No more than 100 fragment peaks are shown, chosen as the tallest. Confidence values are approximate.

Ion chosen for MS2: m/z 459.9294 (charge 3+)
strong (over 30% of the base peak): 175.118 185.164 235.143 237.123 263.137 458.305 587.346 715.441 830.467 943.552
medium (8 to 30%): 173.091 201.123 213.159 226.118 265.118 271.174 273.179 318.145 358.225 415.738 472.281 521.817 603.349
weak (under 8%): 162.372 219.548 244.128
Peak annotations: 175.12: y1; 458.31: y4; 587.35: y5; 715.44: y6; 358.23: y6(2+); 830.47: y7; 415.74: y7(2+); 943.55: y8; 472.28: y8(2+); 521.82: y9(2+); 603.35: y10(2+); 173.09: b2; 271.17: y2-NH3; 318.15: b3-H2O; 185.16: int(VI-CO); 213.16: int(VI); 235.14: int(YV-CO); 237.12: int(TY-CO); 244.13: int(DK); 263.14: int(YV); 265.12: int(TY)
What it could be: {"ATYVIDKEGIIR": "almost certain, 99%"}
Mods: none; Intensity explained: 94%; Bonds covered: 8 of 11; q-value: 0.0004

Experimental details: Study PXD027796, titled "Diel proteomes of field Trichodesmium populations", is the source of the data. Field populations of the nitrogen-fixing cyanobacterium Trichodesmium were sampled over a diel cycle in the subtropical Atlantic to follow day-night oscillations of the proteome. Colonies were collected in biological triplicate at several time points, and the study asks how photosynthesis and nitrogen fixation can occur together during the day. Sample details: organism: Trichodesmium; material: colonies of mixed morphology; setting: open ocean surface, subtropical Atlantic; extract: SDS protein extract, tryptic digest. Digest: trypsin. For these measurements the instrument was Q Exactive HF.